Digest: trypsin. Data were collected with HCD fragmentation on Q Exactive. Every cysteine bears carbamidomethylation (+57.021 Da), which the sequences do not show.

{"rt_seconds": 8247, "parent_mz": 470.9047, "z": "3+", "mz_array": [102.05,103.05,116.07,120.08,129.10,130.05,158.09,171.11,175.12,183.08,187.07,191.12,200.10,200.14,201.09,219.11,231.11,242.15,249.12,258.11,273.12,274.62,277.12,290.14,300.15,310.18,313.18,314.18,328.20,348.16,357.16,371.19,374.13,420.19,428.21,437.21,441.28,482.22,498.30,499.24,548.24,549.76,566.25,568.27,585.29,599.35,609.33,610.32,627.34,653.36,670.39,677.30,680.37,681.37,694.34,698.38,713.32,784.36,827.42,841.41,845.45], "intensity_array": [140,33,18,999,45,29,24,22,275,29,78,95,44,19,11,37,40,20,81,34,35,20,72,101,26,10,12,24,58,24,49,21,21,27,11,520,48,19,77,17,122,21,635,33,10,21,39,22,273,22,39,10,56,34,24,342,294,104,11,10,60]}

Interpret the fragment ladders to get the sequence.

Precursor record: m/z 470.9047 | charge 3+ | neutral mass 1409.692 Da.

y series | from C-terminus | start H2O + H+ (19.018):
y1 175.12: +156.10 = R
y2 290.14: +115.02 = D
y3 437.21: +147.07 = F
y4 566.25: +129.04 = E
y5 713.32: +147.07 = F
y6 784.36: +71.04 = A
Between the last y ion and the whole peptide (MH+): 626.34 = residues not identified by this step

Here is the b series, read from the N-terminus and starting from a proton (1.007):
b2 200.14: +199.13 = a mass that would fit A + K
b3 328.20: +128.06 = Q
b4 441.28: +113.08 = L/I
b5 498.30: +57.02 = G
b6 627.34: +129.04 = E
b7 698.38: +71.04 = A
b8 845.45: +147.07 = F

From these steps alone: [199.13]QLGEAFEFDR. Mass does not tell L from I, so L stands for either.

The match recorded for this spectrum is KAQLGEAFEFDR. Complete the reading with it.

KA weighs 199.132, for the gap of 199.13.
Total: 1409.694 Da calculated, 1409.692 Da from the precursor.

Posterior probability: 99%
Peak labels: E immonium at 102.05, F immonium at 120.08, y1-NH3 at 158.09, internal-LG at 171.11, y1 at 175.12, internal-EA-H2O at 183.08, internal-GE at 187.07, internal-AQ at 200.10, b2 at 200.14, internal-EA at 201.09, y3++ at 219.11, internal-QL at 242.15, internal-FE-CO at 249.12, internal-GEA at 258.11, y2-NH3 at 273.12, y4-H2O++ at 274.62, internal-FE at 277.12, y2 at 290.14, internal-LGE at 300.15, b3-H2O at 310.18, internal-AQL at 313.18, b6++ at 314.18, b3 at 328.20, y5-H2O++ at 348.16, y5++ at 357.16, internal-LGEA at 371.19, y3-NH3 at 420.19, internal-QLGE at 428.21, y3 at 437.21, b4 at 441.28, b5 at 498.30, y4-H2O at 548.24, y4 at 566.25, a6 at 599.35, b6-H2O at 609.33, b6 at 627.34, a7 at 670.39, b7-H2O at 680.37, b7 at 698.38, y5 at 713.32, y6 at 784.36, b8 at 845.45